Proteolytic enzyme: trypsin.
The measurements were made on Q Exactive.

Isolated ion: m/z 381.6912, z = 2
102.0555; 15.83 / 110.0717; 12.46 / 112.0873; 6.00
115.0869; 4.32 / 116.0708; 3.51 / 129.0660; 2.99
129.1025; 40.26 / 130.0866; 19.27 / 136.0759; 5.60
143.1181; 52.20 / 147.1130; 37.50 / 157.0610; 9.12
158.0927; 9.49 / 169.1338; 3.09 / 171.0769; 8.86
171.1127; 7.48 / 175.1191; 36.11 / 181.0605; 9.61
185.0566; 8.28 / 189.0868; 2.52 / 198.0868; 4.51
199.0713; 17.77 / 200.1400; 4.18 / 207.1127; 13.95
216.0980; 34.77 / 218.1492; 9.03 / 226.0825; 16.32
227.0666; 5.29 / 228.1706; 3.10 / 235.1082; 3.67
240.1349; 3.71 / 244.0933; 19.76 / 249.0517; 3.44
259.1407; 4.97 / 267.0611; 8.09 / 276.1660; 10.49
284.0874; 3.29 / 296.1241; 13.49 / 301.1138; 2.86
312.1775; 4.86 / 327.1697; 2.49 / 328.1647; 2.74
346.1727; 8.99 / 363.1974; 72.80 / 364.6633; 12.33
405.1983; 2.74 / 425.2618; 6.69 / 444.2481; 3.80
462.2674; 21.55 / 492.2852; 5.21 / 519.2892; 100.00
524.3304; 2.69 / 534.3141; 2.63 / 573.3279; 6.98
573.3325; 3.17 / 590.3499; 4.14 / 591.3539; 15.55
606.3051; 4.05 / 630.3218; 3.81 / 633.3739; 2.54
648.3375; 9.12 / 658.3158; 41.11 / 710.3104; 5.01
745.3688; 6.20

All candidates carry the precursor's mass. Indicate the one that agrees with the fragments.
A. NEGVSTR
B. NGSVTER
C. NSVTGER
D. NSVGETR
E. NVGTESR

Candidate A, NEGVSTR.

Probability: 0.99
Fragment assignments: {"y1 +R": 175.1191, "y2 +T": 276.1660, "y3 +S": 363.1974, "y4 +V": 462.2674, "y5 +G": 519.2892, "y6 +E": 648.3375, "b2 +NE": 244.0933, "b3 +G": 301.1138, "y1-NH3": 158.0927, "y2-NH3": 259.1407, "y3-NH3": 346.1727, "y6-H2O": 630.3218, "b2-H2O": 226.0825, "b2-NH3": 227.0666, "b3-NH3": 284.0874, "a2": 216.0980, "int. ST-H2O": 171.0769, "int. ST": 189.0868, "imm. E": 102.0555, "imm. R-NH3": 112.0873}